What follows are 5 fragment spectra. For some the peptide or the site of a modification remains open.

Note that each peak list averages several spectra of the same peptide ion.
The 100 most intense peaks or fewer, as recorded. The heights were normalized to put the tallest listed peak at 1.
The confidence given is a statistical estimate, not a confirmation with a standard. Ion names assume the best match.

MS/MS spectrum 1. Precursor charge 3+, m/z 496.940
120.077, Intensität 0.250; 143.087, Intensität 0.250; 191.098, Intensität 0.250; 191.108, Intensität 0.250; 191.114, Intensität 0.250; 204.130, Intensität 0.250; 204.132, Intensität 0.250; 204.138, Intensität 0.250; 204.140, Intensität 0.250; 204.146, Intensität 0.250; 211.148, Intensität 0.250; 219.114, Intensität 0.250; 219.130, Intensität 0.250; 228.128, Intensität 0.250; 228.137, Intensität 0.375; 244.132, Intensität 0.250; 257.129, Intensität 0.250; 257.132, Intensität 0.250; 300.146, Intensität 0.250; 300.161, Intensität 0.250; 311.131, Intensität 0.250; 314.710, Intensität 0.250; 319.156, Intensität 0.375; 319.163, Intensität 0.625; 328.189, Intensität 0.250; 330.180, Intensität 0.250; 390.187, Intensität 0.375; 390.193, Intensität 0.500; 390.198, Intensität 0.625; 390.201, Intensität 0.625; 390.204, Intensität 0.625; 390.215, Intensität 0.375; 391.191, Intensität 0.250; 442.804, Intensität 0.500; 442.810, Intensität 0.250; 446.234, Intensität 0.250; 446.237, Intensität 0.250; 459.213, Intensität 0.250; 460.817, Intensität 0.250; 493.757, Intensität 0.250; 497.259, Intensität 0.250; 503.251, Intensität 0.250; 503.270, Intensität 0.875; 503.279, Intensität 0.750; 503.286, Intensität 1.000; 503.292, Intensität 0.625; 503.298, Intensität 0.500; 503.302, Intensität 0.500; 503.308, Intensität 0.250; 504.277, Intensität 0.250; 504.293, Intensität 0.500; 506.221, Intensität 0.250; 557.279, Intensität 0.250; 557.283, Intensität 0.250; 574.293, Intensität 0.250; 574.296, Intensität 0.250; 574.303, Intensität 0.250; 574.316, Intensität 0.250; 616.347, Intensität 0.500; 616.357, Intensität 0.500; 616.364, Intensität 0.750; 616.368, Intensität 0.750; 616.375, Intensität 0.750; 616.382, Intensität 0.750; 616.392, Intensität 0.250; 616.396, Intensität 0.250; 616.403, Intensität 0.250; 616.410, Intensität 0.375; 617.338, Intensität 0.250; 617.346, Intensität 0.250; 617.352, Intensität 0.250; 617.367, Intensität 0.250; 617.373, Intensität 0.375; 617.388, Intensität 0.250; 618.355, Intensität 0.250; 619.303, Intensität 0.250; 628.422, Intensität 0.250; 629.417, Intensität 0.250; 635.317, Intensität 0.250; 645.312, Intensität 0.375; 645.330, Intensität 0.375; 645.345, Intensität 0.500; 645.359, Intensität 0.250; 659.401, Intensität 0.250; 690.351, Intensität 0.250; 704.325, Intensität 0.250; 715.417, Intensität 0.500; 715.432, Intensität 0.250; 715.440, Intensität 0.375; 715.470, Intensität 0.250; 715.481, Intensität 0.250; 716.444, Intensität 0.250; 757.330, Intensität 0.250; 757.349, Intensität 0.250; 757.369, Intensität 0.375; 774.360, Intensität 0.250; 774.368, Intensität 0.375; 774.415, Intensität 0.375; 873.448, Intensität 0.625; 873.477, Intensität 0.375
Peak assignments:
m/z 191.114: a2
m/z 204.132: y2
m/z 219.114: b2
m/z 300.161: b3-H2O
m/z 319.163: y3
m/z 390.198: y4
m/z 446.237: b4
m/z 503.279: y5
m/z 557.279: b5-NH3
m/z 574.296: b5
m/z 616.368: y6
m/z 617.338: a6
m/z 645.330: b6
m/z 715.432: y7
m/z 757.349: b7-NH3
m/z 774.368: b7
m/z 873.448: b8
Potential peptides:
#1 AFVQQAEVILADGK (99%)

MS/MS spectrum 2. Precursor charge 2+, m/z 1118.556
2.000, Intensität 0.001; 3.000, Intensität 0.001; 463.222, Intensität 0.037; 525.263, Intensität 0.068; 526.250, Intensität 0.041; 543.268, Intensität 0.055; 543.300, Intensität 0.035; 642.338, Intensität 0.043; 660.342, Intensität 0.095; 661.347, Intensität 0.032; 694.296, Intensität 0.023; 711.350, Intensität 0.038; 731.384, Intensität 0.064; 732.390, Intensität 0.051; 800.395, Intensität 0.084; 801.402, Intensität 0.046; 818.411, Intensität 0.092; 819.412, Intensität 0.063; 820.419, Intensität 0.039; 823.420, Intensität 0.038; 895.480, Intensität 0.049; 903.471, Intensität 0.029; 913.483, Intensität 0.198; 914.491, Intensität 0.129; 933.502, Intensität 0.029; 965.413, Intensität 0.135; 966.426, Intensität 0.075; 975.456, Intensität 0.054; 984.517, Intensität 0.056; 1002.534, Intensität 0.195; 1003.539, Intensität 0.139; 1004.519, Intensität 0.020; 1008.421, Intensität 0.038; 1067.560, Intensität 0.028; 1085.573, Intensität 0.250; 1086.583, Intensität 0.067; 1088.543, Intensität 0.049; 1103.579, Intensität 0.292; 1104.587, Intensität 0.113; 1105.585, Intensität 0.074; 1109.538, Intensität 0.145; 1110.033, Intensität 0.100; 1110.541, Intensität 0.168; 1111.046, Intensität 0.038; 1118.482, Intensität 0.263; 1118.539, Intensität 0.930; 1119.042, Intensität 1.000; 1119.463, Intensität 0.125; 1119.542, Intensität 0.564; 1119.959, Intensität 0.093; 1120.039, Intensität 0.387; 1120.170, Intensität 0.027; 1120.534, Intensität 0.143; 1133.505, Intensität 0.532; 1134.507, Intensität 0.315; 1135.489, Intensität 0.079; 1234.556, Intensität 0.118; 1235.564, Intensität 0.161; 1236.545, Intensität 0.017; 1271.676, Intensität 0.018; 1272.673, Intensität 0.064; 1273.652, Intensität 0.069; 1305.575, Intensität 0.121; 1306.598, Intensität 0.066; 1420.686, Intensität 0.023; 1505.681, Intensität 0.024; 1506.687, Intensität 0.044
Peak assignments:
m/z 463.222: y5
m/z 543.268: b6-H2O
m/z 642.338: b7-H2O
m/z 660.342: b7
m/z 661.347: b7 13C
m/z 694.296: y8
m/z 731.384: b8
m/z 732.390: b8 13C
m/z 800.395: b9-H2O
m/z 801.402: b9-H2O 13C
m/z 818.411: b9
m/z 819.412: b9 13C
m/z 820.419: b9 13C2
m/z 913.483: b10-H2O
m/z 914.491: b10-H2O 13C
m/z 965.413: y11
m/z 966.426: y11 13C
m/z 984.517: b11-H2O
m/z 1002.534: b11
m/z 1003.539: b11 13C
m/z 1085.573: b12-H2O
m/z 1086.583: b12-H2O 13C
m/z 1103.579: b12
m/z 1104.587: b12 13C
m/z 1105.585: b12 13C2
m/z 1109.538: parent-H2O^2
m/z 1110.033: parent-H2O^2 13C
m/z 1110.541: parent-H2O^2 13C2
m/z 1111.046: parent-H2O^2 13C3
m/z 1118.539: parent^2
m/z 1119.042: parent^2 13C
m/z 1119.542: parent^2 13C2
m/z 1120.039: parent^2 13C3
m/z 1133.505: y13
m/z 1134.507: y13 13C
m/z 1234.556: y14
m/z 1235.564: y14 13C
m/z 1271.676: b14
m/z 1305.575: y15
m/z 1306.598: y15 13C
m/z 1505.681: y17
m/z 1506.687: y17 13C
Potential peptides:
#1 ATTSSIVASLATPAPSSSSGSGSGR (90%)

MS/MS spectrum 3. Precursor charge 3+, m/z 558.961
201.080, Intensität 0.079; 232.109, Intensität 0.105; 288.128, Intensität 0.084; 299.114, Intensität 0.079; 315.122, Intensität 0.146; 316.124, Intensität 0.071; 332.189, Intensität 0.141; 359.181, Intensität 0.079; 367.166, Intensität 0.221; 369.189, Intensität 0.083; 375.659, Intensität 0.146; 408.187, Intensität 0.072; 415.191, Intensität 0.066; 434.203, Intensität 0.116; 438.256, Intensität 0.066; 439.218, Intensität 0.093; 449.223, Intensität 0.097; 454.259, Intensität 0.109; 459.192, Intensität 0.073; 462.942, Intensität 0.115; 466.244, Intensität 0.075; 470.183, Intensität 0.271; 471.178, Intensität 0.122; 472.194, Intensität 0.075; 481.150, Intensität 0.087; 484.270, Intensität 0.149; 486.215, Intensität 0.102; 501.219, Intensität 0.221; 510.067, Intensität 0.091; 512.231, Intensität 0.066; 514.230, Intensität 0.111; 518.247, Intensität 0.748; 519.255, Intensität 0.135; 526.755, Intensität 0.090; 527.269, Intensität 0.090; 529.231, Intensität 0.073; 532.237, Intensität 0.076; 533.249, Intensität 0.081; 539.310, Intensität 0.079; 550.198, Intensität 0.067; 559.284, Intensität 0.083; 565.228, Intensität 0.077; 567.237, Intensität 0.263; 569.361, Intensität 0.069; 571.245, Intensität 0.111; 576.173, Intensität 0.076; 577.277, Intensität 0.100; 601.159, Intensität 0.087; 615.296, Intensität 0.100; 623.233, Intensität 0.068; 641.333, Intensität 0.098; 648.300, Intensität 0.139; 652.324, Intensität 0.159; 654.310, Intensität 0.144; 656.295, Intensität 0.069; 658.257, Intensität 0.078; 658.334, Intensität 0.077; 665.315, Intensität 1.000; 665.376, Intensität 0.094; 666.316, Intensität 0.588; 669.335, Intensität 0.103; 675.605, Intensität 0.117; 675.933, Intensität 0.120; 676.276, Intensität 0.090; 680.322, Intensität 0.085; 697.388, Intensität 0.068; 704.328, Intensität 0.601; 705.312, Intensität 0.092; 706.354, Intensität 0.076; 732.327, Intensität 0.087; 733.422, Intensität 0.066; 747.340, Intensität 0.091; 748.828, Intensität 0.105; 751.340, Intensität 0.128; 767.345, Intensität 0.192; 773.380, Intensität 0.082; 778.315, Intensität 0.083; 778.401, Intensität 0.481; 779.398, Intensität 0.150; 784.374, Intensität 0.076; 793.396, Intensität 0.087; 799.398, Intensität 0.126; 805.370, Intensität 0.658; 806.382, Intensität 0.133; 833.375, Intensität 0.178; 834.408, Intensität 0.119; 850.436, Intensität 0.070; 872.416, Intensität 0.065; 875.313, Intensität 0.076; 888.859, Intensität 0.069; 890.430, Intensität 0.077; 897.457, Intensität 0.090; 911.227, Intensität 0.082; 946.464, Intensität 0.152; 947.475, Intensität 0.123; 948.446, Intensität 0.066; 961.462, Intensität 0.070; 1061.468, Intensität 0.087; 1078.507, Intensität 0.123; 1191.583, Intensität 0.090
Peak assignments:
m/z 315.122: internal ADQ
m/z 316.124: internal ADQ 13C
m/z 332.189: y3
m/z 484.270: b5
m/z 501.219: y5-NH3
m/z 518.247: y5
m/z 519.255: y5 13C
m/z 665.315: y6
m/z 666.316: y6 13C
m/z 778.401: y7
m/z 779.398: y7 13C
m/z 793.396: y15-H2O^2
m/z 897.457: b9
m/z 1061.468: y10-NH3
m/z 1078.507: y10
m/z 1191.583: y11
Potential peptides:
#1 AALLDIN[Deamidated]GQIFADQGK (85%)

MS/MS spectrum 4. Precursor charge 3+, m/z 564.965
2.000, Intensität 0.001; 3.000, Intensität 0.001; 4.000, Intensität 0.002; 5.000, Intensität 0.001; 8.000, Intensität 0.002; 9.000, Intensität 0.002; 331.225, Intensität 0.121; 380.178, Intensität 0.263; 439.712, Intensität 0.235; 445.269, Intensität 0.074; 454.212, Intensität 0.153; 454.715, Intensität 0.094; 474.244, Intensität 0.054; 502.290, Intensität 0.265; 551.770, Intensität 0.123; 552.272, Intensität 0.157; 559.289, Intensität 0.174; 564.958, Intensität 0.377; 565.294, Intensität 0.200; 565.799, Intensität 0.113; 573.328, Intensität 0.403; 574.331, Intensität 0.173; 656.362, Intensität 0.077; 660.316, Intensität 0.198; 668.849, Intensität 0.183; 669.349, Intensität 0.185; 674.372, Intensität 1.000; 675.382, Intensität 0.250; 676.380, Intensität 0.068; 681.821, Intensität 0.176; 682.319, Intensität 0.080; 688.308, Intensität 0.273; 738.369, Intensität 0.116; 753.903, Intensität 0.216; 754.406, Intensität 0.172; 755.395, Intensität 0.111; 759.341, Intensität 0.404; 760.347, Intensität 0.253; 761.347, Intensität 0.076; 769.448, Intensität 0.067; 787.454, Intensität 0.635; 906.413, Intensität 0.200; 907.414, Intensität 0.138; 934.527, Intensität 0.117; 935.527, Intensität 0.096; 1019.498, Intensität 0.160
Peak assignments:
m/z 331.225: y3
m/z 380.178: b8^2
m/z 445.269: y4
m/z 502.290: y5
m/z 551.770: b11-H2O^2
m/z 552.272: b11-H2O^2 13C
m/z 559.289: parent-NH3^3
m/z 564.958: parent^3
m/z 565.294: parent^3 13C
m/z 573.328: y6
m/z 574.331: y6 13C
m/z 656.362: y7-H2O
m/z 660.316: a7
m/z 668.849: y13^2
m/z 669.349: y13^2 13C
m/z 674.372: y7
m/z 675.382: y7 13C
m/z 676.380: y7 13C2
m/z 681.821: b14^2
m/z 682.319: b14^2 13C
m/z 688.308: b7
m/z 738.369: b15^2
m/z 753.903: y15^2
m/z 754.406: y15^2 13C
m/z 759.341: b8
m/z 760.347: b8 13C
m/z 761.347: b8 13C2
m/z 769.448: y8-H2O
m/z 787.454: y8
m/z 906.413: b9
m/z 907.414: b9 13C
m/z 934.527: y9
m/z 935.527: y9 13C
m/z 1019.498: b10
Potential peptides:
#1 DAGIHGHAFLTAGNLAK (99%)

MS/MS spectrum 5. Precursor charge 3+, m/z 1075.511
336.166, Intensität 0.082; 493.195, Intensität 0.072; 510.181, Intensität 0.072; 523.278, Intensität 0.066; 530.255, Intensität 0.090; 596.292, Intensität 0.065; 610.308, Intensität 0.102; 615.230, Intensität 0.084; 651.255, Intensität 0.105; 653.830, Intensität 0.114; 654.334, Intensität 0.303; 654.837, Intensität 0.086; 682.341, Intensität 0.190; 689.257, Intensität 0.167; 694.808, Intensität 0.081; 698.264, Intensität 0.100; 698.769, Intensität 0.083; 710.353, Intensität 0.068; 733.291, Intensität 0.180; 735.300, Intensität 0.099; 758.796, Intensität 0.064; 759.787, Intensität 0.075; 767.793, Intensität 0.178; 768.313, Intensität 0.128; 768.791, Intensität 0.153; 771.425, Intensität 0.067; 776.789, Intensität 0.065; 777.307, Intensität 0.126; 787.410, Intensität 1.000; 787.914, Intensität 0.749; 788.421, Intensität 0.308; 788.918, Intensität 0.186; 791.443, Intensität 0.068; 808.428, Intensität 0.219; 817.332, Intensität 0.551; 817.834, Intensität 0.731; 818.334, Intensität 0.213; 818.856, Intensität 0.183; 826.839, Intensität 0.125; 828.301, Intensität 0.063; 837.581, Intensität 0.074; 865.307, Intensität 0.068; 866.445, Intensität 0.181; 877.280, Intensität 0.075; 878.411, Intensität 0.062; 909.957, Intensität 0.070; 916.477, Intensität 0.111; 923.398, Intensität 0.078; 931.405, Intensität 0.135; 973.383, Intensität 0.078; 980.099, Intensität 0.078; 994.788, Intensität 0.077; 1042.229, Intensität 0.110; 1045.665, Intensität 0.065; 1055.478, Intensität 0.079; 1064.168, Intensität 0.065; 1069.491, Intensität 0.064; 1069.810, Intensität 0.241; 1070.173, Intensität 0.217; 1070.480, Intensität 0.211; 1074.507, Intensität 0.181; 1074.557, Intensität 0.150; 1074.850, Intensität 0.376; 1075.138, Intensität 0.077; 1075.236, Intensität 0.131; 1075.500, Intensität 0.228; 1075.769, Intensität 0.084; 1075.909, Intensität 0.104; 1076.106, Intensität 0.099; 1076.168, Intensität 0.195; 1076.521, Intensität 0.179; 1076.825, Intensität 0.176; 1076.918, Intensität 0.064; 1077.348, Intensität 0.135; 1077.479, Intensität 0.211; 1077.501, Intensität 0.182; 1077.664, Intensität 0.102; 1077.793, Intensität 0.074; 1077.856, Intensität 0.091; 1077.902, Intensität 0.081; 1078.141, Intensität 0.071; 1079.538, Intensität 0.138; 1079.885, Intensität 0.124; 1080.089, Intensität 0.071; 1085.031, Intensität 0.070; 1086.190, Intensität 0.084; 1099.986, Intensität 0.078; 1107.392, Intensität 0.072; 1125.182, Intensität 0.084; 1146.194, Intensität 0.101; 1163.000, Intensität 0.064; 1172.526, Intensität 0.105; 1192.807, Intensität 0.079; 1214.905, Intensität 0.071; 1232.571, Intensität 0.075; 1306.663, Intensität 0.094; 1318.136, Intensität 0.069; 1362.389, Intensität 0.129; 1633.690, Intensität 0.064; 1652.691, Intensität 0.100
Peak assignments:
m/z 523.278: internal PLGPGT
m/z 596.292: y12-H2O^2
m/z 651.255: b8
m/z 653.830: y13^2
m/z 682.341: y14^2
m/z 787.410: y16^2
m/z 787.914: y16^2 13C
m/z 788.421: y16^2 13C2
m/z 788.918: y16^2 13C3
m/z 808.428: y7
m/z 1069.491: parent-H2O^3
m/z 1069.810: parent-NH3^3
m/z 1075.500: parent^3
m/z 1107.392: b12
m/z 1306.663: y13
m/z 1633.690: b18-H2O
Potential peptides:
#1 AGSSSSSSPDDESSLASVPLGPGTSVGVGNYVTR (60%)

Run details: The sample derives from Zea mays. Spectra were acquired by CID fragmentation.